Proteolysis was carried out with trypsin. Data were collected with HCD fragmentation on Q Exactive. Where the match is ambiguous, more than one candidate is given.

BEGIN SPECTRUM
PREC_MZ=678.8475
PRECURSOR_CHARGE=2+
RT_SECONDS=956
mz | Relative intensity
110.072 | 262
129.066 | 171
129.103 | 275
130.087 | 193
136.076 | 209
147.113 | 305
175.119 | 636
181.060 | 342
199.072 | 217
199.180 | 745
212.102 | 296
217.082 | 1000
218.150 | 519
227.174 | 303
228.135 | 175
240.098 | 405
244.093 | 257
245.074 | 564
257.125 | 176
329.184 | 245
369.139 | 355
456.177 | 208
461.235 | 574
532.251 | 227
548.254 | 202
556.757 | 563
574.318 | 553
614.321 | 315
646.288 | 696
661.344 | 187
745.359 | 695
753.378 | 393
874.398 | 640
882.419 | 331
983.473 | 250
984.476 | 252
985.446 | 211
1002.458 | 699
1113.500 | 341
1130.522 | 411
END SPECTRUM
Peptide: LLQQEVNNNER [strong]
PTMs: none; Chemical formula: C55H93N19O21; Matched intensity: 41%; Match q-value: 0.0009; Precursor neutral mass: 1355.680 Da
Interpreted peaks: y1 175.119; a2 199.180; b2 227.174; NE internal 244.093; QQ internal 257.125; y4 532.251; y9-H2O 2+ 556.757; y5 646.288; y6 745.359; y7 874.398; y8 1002.458; y9-NH3 1113.500; y9 1130.522